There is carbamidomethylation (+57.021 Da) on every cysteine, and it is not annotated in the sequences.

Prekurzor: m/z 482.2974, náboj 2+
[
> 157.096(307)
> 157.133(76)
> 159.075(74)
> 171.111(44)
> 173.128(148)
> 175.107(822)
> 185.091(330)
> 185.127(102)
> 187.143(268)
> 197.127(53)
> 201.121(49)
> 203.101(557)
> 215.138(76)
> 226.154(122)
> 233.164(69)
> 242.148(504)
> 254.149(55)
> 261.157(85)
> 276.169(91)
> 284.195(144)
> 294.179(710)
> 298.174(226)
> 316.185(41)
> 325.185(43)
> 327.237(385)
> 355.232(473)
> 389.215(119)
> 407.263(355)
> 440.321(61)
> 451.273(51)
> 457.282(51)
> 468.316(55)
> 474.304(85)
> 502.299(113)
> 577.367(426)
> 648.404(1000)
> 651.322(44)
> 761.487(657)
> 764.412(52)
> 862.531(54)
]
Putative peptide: TTIAGIIFK
Confidence: about even
Not ruled out: TTLAGLLFK (about even)
Mass alone cannot separate the I and L versions.
Measured neutral mass: 962.580 Da
Peak labels (first sequence): 294.179: y2; 407.263: y3; 577.367: y5; 648.404: y6; 761.487: y7; 862.531: y8; 203.101: b2; 316.185: b3; 276.169: y2-H2O; 185.091: b2-H2O; 298.174: b3-H2O; 175.107: a2; 157.133: internal-IA-CO; 171.111: internal-GI; 185.127: internal-IA; 187.143: internal-TI-CO; 197.127: internal-TI-H2O; 215.138: internal-TI; 233.164: internal-IF-CO; 242.148: internal-IAG; 261.157: internal-IF; 284.195: internal-GII; 355.232: internal-IAGI

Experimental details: Enzyme used for proteolysis: trypsin. Instrument = Q Exactive.